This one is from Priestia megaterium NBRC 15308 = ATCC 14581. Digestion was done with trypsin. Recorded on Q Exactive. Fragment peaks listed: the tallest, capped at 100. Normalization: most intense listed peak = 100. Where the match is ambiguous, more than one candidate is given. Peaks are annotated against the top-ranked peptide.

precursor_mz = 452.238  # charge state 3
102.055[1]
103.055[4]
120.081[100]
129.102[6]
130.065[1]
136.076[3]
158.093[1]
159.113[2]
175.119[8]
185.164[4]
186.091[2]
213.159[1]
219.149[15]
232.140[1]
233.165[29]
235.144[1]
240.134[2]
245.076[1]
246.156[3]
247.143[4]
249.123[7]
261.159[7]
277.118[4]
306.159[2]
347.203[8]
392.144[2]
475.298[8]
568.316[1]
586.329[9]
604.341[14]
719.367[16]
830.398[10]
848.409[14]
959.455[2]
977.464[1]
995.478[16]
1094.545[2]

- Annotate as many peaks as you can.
  y1 175.119, y2 246.156, y3 347.203, y4 475.298, y5 604.341, y6 719.367, y7 848.409, y8 995.478, y9 1094.545, b2 261.159, y1-17 158.093, y5-18 586.329, y7-18 830.398, y8-18 977.464, a2 233.165, internal LV-28 185.164, internal LV 213.159, internal VF-28 219.149, internal ED 245.076, internal VF 247.143, internal FE-28 249.123, internal FE 277.118, internal FED 392.144, immonium E 102.055, immonium F 120.081

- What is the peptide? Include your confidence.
  FLVFEDEKTAR, 99%

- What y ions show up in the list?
  y1, y2, y3, y4, y5, y6, y7, y8 and y9.

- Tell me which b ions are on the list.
  b2.